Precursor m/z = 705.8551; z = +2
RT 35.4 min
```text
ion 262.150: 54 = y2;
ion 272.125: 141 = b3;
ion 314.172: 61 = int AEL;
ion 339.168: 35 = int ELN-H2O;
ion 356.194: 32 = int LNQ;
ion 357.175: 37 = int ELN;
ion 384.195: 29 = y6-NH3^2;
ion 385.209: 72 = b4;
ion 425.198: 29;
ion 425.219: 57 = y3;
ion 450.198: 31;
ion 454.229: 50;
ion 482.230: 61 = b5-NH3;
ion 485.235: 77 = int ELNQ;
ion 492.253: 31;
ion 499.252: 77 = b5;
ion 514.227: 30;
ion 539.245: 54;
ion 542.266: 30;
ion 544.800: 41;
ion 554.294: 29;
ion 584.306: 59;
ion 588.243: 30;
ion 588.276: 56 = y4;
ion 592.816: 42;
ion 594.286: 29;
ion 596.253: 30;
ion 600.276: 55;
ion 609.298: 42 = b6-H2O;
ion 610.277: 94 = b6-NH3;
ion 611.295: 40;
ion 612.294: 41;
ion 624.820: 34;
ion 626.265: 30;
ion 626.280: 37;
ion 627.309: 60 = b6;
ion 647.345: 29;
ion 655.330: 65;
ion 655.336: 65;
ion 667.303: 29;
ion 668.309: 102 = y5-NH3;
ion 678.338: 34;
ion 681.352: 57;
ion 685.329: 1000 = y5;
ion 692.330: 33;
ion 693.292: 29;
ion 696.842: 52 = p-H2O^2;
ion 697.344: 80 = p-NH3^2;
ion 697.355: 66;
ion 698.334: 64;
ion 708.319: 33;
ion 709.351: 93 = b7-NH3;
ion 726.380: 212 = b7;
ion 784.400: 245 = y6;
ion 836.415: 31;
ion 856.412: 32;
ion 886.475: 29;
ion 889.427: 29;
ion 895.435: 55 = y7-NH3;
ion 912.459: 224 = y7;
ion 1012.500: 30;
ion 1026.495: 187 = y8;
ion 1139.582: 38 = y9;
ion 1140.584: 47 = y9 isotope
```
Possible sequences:
  AAELNQVPYYSR | secure, 99%
Elemental formula: C63H95N17O20
Monoisotopic mass: 1409.6939 Da
Intensity explained: 70%
Cleavages seen: 8 of 11
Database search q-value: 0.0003
Source protein: SusD/RagB family nutrient-binding outer membrane lipoprotein (E1J06_18920, A0A4R4HEP0)
Position in protein: 460-471
Protein's organism: Phocaeicola dorei
Observed mass: 1409.696 Da
Residues whose order the peaks leave open: A1-E3, S11-R12

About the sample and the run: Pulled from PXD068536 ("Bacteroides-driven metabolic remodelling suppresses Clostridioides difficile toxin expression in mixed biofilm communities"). Origin (species): Phocaeicola dorei CL02T00C15. Recorded for this sample: strain: CL02T00C15; medium: SAB+ broth. Cleavage enzyme: trypsin. The experiment used timsTOF Pro as its mass spectrometer.